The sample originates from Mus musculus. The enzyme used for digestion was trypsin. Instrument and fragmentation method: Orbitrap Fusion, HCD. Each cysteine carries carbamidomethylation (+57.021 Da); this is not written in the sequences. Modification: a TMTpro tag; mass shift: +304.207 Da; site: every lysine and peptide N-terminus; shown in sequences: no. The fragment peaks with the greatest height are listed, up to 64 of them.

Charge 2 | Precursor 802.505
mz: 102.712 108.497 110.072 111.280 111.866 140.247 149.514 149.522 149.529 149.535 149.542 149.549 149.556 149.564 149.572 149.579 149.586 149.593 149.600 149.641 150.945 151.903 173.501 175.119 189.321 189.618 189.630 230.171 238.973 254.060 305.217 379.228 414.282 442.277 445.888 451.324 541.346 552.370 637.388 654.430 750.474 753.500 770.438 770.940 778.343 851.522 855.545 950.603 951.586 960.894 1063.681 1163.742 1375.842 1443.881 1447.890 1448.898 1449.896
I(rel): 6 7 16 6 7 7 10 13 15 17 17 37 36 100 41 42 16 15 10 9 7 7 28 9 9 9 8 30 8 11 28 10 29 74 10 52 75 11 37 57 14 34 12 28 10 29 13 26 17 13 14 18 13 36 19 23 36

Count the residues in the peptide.
Length: 9 residues.

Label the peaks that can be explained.
- imm. H, 110.07
- cleaved tag, 305.22
- a1, 414.28
- b1, 442.28
- y1, 451.32
- b2, 541.35
- y3, 637.39
- b3, 654.43
- y4, 750.47
- b4, 753.50
- y5, 851.52
- y7, 1063.68

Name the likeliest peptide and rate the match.
HVLVTLGEK
How sure: 0.99